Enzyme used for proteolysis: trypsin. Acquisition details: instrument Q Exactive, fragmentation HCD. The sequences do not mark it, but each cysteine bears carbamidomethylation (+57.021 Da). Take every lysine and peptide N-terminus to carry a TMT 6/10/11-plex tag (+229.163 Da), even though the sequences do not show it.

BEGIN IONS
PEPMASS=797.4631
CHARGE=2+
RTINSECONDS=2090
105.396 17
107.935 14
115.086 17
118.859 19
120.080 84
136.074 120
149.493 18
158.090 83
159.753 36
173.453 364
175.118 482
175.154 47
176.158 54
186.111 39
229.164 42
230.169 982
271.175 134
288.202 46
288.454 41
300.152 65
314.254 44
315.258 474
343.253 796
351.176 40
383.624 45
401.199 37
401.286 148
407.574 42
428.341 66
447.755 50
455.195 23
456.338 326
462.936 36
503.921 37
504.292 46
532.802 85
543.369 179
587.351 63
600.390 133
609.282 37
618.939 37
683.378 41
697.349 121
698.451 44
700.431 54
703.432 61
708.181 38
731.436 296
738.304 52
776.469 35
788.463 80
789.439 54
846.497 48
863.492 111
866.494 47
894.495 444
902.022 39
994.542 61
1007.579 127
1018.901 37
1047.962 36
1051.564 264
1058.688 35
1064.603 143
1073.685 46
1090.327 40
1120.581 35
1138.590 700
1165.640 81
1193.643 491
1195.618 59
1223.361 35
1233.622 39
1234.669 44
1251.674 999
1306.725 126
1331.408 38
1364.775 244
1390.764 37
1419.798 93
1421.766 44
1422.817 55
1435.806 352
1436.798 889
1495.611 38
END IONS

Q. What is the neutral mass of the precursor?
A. M = (m/z − 1.00728) × 2 = 1592.912 Da.

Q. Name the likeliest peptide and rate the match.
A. IISGMYLGEILR - 99%

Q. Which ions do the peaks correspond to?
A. y1 = 175.118, y2 = 288.202, y3 = 401.286, y5 = 587.351, y6 = 700.431, y7 = 863.492, y8 = 994.542, y9 = 1051.564, y10 = 1138.590, y11 = 1251.674, b1 = 343.253, b2 = 456.338, b3 = 543.369, b4 = 600.390, b5 = 731.436, b6 = 894.495, b7 = 1007.579, b8 = 1064.603, b9 = 1193.643, b10 = 1306.725, b11 = 1419.798, y1-NH3 = 158.090, y2-NH3 = 271.175, y10-H2O = 1120.581, a1 = 315.258, a2 = 428.341, a5 = 703.432, a6 = 866.494, a9 = 1165.640, precursor-H2O++ = 788.463, int(LGE) = 300.152, immonium Y = 136.074, tag ion = 230.169

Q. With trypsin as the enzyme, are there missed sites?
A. Zero.